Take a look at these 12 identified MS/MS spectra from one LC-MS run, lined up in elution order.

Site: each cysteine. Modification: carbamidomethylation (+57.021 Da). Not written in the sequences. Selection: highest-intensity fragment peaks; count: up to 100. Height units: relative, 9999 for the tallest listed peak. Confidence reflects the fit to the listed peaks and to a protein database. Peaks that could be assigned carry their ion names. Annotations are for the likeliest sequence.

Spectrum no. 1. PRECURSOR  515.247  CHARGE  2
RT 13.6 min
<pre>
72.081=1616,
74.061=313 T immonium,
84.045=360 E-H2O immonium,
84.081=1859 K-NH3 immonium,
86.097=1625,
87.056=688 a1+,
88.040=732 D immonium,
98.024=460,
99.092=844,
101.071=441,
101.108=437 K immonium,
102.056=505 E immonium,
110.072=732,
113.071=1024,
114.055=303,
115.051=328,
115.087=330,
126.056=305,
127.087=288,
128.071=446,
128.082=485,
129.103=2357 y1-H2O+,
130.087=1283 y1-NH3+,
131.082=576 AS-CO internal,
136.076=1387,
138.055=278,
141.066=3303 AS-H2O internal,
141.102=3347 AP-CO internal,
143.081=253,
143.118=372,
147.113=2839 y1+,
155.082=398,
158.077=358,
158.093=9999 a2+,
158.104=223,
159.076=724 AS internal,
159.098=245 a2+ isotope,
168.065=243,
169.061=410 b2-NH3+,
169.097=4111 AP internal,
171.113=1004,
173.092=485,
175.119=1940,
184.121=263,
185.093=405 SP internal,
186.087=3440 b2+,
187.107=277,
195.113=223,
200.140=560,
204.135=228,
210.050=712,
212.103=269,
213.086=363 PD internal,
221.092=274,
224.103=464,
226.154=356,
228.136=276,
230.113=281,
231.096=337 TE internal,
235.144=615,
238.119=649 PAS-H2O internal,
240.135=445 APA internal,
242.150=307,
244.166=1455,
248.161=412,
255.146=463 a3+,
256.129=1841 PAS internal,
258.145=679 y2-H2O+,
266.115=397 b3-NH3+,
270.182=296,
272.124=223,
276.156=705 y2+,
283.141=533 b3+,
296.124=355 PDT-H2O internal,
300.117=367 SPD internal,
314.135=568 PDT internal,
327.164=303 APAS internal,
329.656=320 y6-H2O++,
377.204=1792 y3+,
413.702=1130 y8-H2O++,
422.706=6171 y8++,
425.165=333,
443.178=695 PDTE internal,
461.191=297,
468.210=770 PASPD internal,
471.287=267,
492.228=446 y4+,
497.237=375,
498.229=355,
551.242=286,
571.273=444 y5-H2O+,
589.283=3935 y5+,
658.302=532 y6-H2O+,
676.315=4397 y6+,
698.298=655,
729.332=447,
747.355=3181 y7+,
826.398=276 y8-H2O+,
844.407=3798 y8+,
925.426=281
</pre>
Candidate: NAPASPDTEK
Conf.: confident, 99%
PTMs: none; Chemical formula: C42H68N12O18; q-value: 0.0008; Order taken from the database: N1-A2

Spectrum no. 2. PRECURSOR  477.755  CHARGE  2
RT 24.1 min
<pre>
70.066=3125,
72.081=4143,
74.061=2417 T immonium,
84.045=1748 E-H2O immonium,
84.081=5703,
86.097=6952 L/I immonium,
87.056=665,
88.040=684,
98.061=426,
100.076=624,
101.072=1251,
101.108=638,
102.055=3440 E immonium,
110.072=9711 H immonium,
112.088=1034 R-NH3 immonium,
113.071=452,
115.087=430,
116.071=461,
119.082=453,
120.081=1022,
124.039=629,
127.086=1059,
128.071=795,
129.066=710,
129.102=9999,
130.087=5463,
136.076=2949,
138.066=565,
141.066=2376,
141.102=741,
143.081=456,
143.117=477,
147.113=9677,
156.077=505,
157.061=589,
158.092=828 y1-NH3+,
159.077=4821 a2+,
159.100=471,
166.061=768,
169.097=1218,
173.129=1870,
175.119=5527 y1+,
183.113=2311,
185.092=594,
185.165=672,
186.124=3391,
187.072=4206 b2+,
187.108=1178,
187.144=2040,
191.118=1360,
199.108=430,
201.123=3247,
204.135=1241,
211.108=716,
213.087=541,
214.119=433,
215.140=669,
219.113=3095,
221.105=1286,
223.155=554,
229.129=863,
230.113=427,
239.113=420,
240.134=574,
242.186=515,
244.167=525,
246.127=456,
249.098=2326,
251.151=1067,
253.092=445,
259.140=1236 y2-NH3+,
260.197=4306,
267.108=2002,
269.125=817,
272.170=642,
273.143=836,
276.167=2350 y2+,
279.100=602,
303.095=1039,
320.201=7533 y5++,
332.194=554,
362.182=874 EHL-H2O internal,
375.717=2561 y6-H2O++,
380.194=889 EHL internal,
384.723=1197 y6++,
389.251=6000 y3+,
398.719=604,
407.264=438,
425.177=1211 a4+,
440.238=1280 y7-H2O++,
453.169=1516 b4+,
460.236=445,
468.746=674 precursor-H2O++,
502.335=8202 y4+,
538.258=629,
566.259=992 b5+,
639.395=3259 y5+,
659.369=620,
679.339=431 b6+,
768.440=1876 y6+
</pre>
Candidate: GEEHLITR
Conf.: confident, 99%
PTMs: none; Chemical formula: C40H67N13O14; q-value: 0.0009; Order taken from the database: G1-E2

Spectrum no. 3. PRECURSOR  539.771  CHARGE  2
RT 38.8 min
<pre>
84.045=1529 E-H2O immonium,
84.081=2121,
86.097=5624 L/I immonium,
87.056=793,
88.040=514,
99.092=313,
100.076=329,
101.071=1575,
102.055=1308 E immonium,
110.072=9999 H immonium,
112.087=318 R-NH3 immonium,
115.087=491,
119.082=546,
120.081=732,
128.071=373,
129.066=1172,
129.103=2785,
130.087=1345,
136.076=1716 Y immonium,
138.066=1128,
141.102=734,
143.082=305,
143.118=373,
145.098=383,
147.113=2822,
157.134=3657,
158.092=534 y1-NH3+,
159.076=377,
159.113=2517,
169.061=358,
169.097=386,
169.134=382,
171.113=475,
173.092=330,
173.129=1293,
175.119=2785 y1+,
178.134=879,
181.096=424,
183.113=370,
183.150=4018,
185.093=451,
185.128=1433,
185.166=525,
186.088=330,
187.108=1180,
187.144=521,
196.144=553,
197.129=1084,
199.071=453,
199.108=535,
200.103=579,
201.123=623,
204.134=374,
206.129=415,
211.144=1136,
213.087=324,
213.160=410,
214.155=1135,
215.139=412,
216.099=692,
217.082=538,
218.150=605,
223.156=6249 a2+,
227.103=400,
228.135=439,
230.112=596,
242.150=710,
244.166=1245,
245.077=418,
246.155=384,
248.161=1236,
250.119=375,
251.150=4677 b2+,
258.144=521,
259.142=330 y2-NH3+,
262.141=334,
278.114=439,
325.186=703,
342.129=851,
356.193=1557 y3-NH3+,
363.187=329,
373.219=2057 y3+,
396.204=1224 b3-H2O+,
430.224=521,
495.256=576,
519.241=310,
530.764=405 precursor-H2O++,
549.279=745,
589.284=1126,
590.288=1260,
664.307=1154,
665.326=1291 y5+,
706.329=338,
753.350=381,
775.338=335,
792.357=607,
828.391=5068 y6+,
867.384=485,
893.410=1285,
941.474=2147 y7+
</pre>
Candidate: HLYYEPTR
Conf.: confident, 99%
PTMs: none; Chemical formula: C50H71N13O14; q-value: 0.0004; Order taken from the database: Y4-E5, P6-T7

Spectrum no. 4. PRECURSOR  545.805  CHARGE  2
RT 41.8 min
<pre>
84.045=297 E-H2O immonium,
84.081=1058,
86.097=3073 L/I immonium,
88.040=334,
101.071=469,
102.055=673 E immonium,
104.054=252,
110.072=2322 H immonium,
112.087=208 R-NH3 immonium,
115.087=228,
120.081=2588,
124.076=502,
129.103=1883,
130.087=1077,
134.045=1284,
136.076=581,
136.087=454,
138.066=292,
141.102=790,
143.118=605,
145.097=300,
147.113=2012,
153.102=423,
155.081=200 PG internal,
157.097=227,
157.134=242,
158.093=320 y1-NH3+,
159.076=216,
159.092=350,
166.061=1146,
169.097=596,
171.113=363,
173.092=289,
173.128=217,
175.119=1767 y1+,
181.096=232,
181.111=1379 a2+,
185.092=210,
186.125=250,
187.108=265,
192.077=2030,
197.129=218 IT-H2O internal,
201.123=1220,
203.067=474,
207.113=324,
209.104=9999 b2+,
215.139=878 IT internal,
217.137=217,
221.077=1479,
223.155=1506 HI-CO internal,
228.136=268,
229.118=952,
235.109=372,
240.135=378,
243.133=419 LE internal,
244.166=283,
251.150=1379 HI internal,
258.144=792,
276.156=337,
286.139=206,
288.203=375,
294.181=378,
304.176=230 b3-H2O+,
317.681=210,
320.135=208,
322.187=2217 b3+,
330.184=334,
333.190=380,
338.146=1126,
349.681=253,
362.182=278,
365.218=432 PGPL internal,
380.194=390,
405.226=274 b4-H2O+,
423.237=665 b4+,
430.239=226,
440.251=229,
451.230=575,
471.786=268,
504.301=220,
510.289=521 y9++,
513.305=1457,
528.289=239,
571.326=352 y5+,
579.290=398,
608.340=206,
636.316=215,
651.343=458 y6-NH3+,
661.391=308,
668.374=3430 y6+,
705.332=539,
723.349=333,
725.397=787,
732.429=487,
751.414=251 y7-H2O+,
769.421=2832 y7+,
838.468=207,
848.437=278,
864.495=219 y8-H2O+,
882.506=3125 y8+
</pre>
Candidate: AHITPGPLER
Conf.: confident, 99%
PTMs: none; Chemical formula: C48H79N15O14; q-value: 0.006; Order taken from the database: G6-E9

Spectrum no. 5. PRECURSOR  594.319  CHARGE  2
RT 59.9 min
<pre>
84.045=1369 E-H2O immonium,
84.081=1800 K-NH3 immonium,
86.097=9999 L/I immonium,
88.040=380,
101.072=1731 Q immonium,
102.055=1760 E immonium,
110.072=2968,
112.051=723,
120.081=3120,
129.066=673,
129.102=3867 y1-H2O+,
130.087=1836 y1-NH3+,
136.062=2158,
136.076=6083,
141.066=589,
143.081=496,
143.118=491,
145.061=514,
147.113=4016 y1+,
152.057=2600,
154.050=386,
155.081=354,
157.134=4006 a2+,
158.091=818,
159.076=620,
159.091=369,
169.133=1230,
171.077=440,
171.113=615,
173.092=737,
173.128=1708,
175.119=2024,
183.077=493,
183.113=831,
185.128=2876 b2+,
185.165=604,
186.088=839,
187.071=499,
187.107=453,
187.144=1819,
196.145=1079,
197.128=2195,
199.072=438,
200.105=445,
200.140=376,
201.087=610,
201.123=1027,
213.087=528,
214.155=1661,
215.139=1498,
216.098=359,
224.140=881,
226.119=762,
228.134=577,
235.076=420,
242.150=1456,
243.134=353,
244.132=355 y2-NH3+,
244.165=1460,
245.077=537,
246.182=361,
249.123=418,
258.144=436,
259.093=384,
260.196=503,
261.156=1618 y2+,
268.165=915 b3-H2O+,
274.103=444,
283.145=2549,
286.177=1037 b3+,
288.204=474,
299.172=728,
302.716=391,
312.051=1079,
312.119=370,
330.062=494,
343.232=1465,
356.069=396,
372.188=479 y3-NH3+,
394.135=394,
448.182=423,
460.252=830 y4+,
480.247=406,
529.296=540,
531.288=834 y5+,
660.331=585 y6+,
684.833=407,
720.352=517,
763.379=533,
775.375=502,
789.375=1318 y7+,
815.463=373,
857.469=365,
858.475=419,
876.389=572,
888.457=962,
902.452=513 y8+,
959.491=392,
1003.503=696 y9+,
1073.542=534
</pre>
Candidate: ALTLEEAAQNK
Conf.: confident, 99%
PTMs: none; Chemical formula: C50H86N14O19; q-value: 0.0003; Order taken from the database: A1-L2, A8-Q9

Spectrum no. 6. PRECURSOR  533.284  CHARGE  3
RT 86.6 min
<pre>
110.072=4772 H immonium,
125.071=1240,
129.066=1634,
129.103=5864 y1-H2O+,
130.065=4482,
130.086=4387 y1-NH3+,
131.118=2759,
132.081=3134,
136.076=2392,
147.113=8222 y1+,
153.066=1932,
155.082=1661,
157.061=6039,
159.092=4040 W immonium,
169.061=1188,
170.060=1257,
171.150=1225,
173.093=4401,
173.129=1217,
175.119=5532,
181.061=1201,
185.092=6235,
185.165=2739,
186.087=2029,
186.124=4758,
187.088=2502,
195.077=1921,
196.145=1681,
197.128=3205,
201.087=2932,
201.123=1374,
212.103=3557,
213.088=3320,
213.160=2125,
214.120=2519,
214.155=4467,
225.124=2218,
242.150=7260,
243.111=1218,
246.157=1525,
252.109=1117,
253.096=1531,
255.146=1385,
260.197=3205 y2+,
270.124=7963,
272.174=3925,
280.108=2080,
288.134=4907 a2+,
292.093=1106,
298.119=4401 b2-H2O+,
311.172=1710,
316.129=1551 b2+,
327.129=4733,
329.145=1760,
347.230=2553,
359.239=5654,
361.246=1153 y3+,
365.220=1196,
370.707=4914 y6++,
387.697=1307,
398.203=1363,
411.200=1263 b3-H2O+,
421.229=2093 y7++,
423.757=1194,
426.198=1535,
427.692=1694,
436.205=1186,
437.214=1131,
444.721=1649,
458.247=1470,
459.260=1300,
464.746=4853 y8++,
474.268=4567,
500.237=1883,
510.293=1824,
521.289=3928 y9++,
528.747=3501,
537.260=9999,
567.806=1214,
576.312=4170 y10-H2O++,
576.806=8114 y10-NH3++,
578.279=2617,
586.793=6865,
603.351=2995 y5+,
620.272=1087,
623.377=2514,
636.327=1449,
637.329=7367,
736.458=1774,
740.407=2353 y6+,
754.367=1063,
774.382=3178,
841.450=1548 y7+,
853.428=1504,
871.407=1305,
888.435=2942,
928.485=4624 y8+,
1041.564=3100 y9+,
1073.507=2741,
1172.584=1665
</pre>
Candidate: EWIQLSTHNQTLK
Conf.: confident, 99%
PTMs: none; Chemical formula: C71H112N20O22; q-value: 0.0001; Order taken from the database: E1-W2, I3-Q4, N9-Q10

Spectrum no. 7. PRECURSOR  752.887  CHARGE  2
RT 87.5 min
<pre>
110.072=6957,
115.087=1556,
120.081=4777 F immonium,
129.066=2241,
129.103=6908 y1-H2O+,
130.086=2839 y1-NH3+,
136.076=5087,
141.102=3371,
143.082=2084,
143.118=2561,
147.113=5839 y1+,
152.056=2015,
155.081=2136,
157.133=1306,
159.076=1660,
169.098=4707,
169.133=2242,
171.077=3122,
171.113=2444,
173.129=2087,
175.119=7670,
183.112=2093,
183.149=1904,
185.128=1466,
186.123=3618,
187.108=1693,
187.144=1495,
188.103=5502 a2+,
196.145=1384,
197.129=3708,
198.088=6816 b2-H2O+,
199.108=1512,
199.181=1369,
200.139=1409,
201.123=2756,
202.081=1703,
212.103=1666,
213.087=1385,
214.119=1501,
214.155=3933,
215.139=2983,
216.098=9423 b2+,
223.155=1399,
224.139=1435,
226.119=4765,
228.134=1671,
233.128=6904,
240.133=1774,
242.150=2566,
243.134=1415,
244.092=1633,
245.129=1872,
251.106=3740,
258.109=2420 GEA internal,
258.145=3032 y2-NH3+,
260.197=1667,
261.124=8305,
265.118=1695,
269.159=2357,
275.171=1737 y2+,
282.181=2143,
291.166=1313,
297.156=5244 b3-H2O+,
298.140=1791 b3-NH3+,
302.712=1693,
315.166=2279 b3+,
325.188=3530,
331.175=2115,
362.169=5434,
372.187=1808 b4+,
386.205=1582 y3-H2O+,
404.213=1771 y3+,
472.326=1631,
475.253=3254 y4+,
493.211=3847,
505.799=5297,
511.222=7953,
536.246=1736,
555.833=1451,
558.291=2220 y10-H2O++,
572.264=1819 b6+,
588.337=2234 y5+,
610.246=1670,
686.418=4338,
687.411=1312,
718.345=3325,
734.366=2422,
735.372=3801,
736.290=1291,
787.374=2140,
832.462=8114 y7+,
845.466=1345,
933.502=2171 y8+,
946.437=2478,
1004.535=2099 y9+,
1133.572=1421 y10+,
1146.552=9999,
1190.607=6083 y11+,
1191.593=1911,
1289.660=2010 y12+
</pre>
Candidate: NTVGEATPFLAEQK
Conf.: confident, 99%
PTMs: none; Chemical formula: C66H105N17O23; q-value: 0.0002; Order taken from the database: N1-T2, P8-F9

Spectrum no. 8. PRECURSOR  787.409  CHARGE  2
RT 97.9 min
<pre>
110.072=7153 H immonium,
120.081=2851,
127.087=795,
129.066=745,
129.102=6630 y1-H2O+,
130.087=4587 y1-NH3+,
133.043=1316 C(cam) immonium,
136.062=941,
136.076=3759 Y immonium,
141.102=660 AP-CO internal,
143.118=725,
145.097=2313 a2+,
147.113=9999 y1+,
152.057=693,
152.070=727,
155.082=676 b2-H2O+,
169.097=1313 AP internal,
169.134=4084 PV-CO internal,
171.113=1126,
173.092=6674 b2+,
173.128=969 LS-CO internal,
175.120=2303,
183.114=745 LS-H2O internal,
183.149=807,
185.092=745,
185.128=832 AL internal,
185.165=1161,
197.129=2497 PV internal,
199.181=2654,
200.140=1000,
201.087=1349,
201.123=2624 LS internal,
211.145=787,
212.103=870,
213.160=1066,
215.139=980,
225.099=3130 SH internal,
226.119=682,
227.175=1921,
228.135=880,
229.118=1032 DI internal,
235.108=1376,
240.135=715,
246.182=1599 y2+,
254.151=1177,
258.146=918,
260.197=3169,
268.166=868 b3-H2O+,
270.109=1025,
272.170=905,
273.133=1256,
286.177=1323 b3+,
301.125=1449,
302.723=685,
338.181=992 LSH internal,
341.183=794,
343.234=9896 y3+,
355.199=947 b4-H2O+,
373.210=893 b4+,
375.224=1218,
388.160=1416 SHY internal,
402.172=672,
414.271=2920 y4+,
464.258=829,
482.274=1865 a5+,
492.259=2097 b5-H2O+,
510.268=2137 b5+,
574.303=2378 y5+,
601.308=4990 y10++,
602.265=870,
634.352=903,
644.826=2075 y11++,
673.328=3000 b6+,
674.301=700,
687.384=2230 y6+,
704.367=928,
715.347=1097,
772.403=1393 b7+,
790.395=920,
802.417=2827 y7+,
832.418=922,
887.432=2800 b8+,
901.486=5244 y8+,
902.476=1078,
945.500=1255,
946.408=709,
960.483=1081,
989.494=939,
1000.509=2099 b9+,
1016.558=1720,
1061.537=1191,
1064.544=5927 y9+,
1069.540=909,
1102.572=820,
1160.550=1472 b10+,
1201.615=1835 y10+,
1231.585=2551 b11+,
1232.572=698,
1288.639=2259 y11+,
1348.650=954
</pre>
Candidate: TALSHYVDICAPVK
Conf.: confident, 99%
PTMs: only the fixed ones; Chemical formula: C70H112N18O21S; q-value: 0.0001; Order taken from the database: T1-A2

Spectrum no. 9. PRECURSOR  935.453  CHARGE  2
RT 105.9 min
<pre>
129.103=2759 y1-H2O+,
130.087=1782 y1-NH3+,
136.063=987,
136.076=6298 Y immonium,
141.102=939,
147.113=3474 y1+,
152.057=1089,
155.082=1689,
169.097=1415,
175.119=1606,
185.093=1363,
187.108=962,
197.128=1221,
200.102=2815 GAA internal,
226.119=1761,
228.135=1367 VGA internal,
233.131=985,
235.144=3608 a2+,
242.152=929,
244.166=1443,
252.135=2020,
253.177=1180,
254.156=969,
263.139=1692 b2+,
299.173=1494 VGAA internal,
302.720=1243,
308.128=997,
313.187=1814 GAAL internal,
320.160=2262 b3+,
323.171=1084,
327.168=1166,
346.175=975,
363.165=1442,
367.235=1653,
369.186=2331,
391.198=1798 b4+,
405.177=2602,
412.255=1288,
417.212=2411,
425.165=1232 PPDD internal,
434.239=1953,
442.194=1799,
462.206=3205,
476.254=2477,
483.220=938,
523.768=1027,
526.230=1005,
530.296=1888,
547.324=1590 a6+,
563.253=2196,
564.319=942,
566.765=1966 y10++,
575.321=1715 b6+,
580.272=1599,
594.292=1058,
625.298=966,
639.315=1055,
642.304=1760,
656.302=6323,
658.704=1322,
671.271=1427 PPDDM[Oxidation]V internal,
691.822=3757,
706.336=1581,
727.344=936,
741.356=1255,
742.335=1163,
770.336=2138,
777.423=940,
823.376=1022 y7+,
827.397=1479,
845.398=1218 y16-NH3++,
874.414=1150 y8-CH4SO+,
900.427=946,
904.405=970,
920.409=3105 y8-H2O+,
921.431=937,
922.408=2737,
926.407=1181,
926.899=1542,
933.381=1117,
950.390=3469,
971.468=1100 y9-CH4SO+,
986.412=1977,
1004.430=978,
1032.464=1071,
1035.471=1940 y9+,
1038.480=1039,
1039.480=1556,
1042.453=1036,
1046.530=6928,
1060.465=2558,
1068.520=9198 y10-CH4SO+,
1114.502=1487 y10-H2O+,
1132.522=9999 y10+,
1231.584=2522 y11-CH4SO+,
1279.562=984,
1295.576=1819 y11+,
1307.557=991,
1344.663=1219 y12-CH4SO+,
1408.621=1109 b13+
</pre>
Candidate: YVGAALYPPDDM[Oxidation]VVTDK
Conf.: confident, 99%
PTMs: oxidation on M12; Chemical formula: C84H128N18O28S; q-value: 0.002; Order taken from the database: Y1-V2, A5-L6, P9-D10, D11-V13, V14-D16

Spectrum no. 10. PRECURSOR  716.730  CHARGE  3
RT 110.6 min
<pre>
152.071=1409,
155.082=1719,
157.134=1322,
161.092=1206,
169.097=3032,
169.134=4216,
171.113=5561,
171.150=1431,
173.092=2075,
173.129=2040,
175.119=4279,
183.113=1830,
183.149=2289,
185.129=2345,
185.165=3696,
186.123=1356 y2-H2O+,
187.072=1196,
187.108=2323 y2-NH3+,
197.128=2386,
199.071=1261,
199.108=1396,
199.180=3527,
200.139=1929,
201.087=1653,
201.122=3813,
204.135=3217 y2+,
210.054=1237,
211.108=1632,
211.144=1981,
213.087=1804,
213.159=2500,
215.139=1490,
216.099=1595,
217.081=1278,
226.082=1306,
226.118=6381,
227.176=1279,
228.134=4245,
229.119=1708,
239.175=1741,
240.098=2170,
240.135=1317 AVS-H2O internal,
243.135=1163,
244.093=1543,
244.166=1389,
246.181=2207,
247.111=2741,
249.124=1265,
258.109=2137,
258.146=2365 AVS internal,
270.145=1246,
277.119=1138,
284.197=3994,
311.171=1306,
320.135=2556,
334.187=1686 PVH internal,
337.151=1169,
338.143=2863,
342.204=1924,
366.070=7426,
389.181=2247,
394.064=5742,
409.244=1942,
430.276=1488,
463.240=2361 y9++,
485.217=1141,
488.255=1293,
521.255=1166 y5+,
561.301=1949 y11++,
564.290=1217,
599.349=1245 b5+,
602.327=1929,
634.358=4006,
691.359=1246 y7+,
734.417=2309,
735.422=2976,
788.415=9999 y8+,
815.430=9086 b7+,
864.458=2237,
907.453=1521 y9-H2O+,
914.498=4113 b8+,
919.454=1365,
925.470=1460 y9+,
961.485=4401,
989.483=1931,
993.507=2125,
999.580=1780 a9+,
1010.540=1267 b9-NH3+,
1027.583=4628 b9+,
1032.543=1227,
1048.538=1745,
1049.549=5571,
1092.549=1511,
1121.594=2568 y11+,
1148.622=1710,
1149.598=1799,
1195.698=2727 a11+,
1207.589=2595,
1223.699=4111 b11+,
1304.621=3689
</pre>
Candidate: RSLLETDVLPVHPAVSTEGK
Conf.: probable, 90%
PTMs: none; Chemical formula: C94H158N26O31; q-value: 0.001; Order taken from the database: R1-E5, T6-D7, P10-V11, A14-V15, S16-E18, G19-K20

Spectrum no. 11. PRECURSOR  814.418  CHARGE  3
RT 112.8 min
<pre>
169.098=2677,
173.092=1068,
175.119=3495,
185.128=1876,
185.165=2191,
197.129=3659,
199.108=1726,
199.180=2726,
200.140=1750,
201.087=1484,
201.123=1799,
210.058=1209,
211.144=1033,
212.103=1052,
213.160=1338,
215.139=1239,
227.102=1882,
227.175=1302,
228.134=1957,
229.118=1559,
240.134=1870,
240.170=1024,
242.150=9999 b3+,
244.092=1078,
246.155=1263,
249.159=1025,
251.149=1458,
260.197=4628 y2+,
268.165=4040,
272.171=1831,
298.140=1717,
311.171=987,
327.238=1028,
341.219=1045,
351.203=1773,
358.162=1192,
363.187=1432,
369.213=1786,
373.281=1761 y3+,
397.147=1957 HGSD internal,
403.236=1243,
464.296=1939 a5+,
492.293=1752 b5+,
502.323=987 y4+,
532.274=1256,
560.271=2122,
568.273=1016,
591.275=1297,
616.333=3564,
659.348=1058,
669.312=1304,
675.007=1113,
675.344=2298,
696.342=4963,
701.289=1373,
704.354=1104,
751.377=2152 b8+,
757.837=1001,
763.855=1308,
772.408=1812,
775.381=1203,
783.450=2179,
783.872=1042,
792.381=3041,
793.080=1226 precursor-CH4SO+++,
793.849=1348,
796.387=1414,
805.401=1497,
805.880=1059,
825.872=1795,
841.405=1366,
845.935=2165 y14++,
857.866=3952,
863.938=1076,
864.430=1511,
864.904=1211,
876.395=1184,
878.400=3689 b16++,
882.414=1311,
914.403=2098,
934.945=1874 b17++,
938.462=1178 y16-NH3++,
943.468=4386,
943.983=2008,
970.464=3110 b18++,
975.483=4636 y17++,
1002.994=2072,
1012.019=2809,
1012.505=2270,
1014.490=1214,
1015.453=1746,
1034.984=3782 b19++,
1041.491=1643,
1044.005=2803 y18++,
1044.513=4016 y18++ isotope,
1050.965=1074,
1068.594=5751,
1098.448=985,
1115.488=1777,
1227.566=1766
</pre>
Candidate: AAVIHGSDLREM[Oxidation]SEDQLAEIIK
Conf.: probable, 90%
PTMs: oxidation on M12; Chemical formula: C103H173N29O37S; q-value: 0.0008; Order taken from the database: A1-V3, G6-D8, L9-Q16, I21-K22

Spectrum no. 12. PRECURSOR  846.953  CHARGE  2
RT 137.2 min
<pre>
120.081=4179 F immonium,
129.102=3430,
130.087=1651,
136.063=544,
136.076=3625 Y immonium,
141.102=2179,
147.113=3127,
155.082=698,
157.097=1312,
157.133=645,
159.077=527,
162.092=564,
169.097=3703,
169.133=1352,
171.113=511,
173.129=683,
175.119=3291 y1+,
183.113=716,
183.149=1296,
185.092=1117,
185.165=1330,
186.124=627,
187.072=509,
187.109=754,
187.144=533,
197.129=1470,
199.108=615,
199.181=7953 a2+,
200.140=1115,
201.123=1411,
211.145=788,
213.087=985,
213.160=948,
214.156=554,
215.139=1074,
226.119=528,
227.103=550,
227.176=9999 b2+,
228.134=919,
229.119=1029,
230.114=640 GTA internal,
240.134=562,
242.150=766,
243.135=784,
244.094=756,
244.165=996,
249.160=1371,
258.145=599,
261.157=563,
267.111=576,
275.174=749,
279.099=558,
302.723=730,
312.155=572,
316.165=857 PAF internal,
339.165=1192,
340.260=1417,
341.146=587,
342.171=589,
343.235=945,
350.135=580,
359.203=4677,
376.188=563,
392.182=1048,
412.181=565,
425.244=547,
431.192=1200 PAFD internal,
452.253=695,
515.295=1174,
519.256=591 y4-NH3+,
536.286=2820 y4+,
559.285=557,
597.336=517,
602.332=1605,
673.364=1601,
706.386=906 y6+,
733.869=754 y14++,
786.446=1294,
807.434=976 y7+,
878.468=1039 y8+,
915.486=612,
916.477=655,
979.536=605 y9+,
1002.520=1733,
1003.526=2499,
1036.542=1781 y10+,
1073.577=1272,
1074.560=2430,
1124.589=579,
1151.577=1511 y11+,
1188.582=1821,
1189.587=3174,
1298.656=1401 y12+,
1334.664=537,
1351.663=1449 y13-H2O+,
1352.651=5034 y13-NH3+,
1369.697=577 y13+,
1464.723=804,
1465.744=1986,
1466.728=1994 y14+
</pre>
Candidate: LLPAFDGTATGIPYTR
Conf.: confident, 99%
PTMs: none; Chemical formula: C78H121N19O23; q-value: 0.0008; Order taken from the database: G11-I12, P13-T15

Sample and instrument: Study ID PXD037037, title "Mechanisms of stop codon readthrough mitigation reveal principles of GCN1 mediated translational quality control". Organisms in this study: Caenorhabditis elegans and Homo sapiens. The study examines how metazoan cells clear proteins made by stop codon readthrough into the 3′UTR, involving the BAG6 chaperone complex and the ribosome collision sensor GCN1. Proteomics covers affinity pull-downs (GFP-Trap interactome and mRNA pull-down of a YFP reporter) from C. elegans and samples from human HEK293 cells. Digestion protease: trypsin. The spectra come from Q Exactive HF, and fragmentation was by HCD.